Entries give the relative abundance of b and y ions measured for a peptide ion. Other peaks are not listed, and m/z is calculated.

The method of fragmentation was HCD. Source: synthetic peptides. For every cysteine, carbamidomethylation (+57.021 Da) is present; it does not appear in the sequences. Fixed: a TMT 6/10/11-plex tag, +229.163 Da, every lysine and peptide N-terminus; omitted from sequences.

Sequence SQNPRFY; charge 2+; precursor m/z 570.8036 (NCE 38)
559.304|100.0% = b3
406.732|64.0% = b5 2+
445.261|34.0% = b2
582.303|25.0% = y4
329.150|19.0% = y2
317.202|17.0% = b1
182.081|11.0% = y1
696.346|10.0% = y5
480.267|9.0% = b6 2+
824.405|8.0% = y6
656.357|6.0% = b4

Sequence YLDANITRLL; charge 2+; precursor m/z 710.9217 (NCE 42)
621.345|100.0% = b3
800.499|93.0% = y7
806.425|93.0% = b5
393.234|68.0% = b1
365.235|47.0% = y6 2+
692.382|43.0% = b4
506.318|26.0% = b2
588.832|20.0% = b8 2+
915.526|19.0% = y8
919.509|15.0% = b6
1028.610|15.0% = y9
401.287|14.0% = y3
245.186|12.0% = y2
502.335|12.0% = y4
1020.556|8.0% = b7
615.419|6.0% = y5
729.462|5.0% = y6
132.102|3.0% = y1
645.374|2.0% = b9 2+

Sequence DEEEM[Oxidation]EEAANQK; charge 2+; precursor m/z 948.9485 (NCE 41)
345.197|100.0% = b1
603.282|92.0% = b3
732.325|92.0% = b4
376.276|76.0% = y1
474.240|75.0% = b2
618.377|55.0% = y3
504.334|47.0% = y2
689.414|42.0% = y4
760.451|40.0% = y5
889.494|20.0% = y6
1018.537|16.0% = y7
1137.446|5.0% = b7
879.360|4.0% = b5
1008.403|4.0% = b6
1208.483|4.0% = b8
1279.520|1.0% = b9

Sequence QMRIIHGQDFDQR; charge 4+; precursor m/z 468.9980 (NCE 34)
303.178|100.0% = y2
436.273|65.0% = b5 2+
504.802|53.0% = b6 2+
436.906|40.0% = b9 3+
533.313|36.0% = b7 2+
680.300|27.0% = y5
654.856|26.0% = b9 2+
418.204|24.0% = y3
120.081|23.0% = immonium F
336.871|22.0% = b6 3+
565.273|21.0% = y4
323.189|18.0% = b3 2+
398.564|18.0% = b8 3+
175.119|17.0% = y1
524.271|16.0% = b11 3+
379.731|15.0% = b4 2+
597.342|9.0% = b8 2+
355.878|8.0% = b7 3+
358.229|4.0% = b1
865.380|4.0% = y7
871.539|4.0% = b5
283.140|3.0% = y4 2+
489.269|3.0% = b2
501.723|2.0% = y8 2+
808.358|2.0% = y6
485.929|1.0% = b10 3+
645.370|1.0% = b3
758.454|1.0% = b4
785.904|1.0% = b11 2+

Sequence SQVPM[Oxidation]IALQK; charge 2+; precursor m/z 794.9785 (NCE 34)
445.261|100.0% = b2
544.329|61.0% = b3
317.202|27.0% = b1
376.276|26.0% = y1
504.334|25.0% = y2
688.456|23.0% = y4
617.418|19.0% = y3
801.540|9.0% = y5
1045.628|5.0% = y7
641.382|3.0% = b4
788.417|3.0% = b5
901.501|2.0% = b6
972.539|1.0% = b7

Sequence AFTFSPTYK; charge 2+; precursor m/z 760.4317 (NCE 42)
301.207|100.0% = b1
376.276|76.0% = y1
549.323|68.0% = b3
448.276|62.0% = b2
737.440|57.0% = y4
539.339|39.0% = y2
696.392|31.0% = b4
783.424|31.0% = b5
824.472|23.0% = y5
640.387|10.0% = y3
971.540|8.0% = y6
1072.588|6.0% = y7
981.524|4.0% = b7
1144.588|3.0% = b8
1219.656|3.0% = y8

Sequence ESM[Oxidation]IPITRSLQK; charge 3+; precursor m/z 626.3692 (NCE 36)
586.372|100.0% = y8 2+
704.450|76.3% = y4
504.334|63.1% = y2
706.364|60.5% = b4
376.276|52.6% = y1
359.213|47.4% = b1
593.280|39.5% = b3
617.418|39.5% = y3
642.914|34.2% = y9 2+
1171.736|29.0% = y8
446.245|26.3% = b2
430.779|21.1% = y5 2+
759.947|18.4% = y11 2+
587.329|13.2% = b8 2+
916.501|10.5% = b6
481.303|5.3% = y6 2+
537.845|5.3% = y7 2+
630.845|5.3% = b9 2+
716.431|5.3% = y10 2+
252.671|2.6% = y2 2+

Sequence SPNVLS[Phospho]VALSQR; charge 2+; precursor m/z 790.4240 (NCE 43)
317.202|100.0% = b1
175.119|67.0% = y1
528.298|38.0% = b3
627.366|36.0% = b4
390.210|20.0% = y3
574.331|18.0% = y5
673.399|17.0% = y6
740.450|12.0% = b5
303.178|10.0% = y2
503.294|9.0% = y4

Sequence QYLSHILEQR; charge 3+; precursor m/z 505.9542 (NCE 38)
545.304|100.0% = y4
721.408|72.0% = b4
658.388|63.0% = y5
521.292|54.0% = b2
303.178|50.0% = y2
634.376|40.0% = b3
358.229|36.0% = b1
429.737|34.0% = b5 2+
175.119|20.0% = y1
432.220|20.0% = y3
398.227|17.0% = y6 2+
795.447|10.0% = y6
486.279|9.0% = b6 2+
882.479|9.0% = y7
858.467|7.0% = b5
441.743|4.0% = y7 2+
542.821|2.0% = b7 2+
579.817|2.0% = y9 2+
671.372|1.0% = b9 2+
1158.627|1.0% = y9

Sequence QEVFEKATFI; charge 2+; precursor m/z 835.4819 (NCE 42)
487.271|100.0% = b2
358.229|60.0% = b1
586.340|56.0% = b3
862.451|34.0% = b5
733.408|29.0% = b4
610.358|24.0% = b6 2+
645.877|15.0% = b7 2+
808.513|12.0% = y5
696.400|8.0% = b8 2+
1084.624|8.0% = y7
937.556|4.0% = y6
1183.692|4.0% = y8
279.170|3.0% = y2
1312.735|3.0% = y9
769.935|2.0% = b9 2+

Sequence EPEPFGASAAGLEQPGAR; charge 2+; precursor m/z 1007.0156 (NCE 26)
359.213|100.0% = b1
585.308|49.0% = b3
827.913|43.0% = y17 2+
528.289|23.0% = y5
1654.818|22.0% = y17
1428.723|21.0% = y15
714.865|19.0% = y15 2+
400.230|14.0% = y4
1056.543|9.0% = y11
829.429|8.0% = b5
175.119|7.0% = y1
898.474|7.0% = y9
1184.602|7.0% = y13
1485.742|7.0% = b13
957.488|6.0% = b7
969.511|6.0% = y10
1613.801|6.0% = b14
827.437|5.0% = y8
1044.520|4.0% = b8
1115.557|4.0% = b9
456.266|3.0% = b2
657.331|3.0% = y6
886.451|3.0% = b6
1127.580|3.0% = y12
1186.594|3.0% = b10

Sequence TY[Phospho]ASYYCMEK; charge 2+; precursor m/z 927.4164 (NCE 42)
376.276|100.0% = y1
331.218|78.0% = b1
796.389|48.0% = y4
574.248|43.0% = b2
505.318|39.0% = y2
645.285|33.0% = b3
732.317|33.0% = b4
636.359|31.0% = y3
959.453|25.0% = y5
895.380|20.0% = b5
1058.443|17.0% = b6

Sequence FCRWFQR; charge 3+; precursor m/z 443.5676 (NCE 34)
175.119|100.0% = y1
450.246|8.0% = y3
347.189|6.0% = b3 2+
513.763|5.0% = b5 2+
303.178|4.0% = y2
377.239|4.0% = b1
577.792|4.0% = b6 2+
636.325|4.0% = y4
440.228|3.0% = b4 2+
476.732|2.0% = y6 2+
537.269|2.0% = b2
396.717|1.0% = y5 2+